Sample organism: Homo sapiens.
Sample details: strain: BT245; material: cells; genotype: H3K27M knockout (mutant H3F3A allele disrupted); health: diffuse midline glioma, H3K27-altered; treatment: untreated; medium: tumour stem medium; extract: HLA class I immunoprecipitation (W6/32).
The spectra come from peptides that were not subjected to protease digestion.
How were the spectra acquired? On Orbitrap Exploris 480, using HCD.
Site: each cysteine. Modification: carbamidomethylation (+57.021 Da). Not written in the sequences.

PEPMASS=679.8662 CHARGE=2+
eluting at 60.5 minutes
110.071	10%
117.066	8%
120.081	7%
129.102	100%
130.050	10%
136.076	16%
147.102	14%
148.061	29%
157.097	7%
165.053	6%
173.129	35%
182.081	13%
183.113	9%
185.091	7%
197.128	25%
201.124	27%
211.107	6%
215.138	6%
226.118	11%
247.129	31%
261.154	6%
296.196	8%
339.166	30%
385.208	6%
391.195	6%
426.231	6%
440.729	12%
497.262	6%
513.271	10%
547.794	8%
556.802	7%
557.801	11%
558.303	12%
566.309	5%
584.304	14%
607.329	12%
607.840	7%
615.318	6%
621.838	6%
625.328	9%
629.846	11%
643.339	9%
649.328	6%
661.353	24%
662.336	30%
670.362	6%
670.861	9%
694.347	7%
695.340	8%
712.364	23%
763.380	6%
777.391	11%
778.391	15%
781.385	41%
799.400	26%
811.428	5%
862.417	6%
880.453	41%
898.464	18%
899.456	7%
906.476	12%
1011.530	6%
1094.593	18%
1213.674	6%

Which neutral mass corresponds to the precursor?
Neutral mass: 1357.718 Da; formula: (m/z − 1.00728) × 2.

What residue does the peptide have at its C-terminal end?
Glutamate, i.e. E.

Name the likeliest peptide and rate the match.
SPVTQAGASVITVE
How sure: 99%

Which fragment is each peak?
130.050 y_1-H2O, 148.061 y_1, 157.097 a_2, 185.091 b_2, 247.129 y_2, 385.208 b_4, 513.271 b_5, 584.304 b_6, 670.861 precursor-H2O^2, 694.347 b_8-H2O, 695.340 b_8-NH3, 712.364 b_8, 781.385 b_9-H2O, 799.400 b_9, 880.453 b_10-H2O, 898.464 b_10, 1094.593 b_12-H2O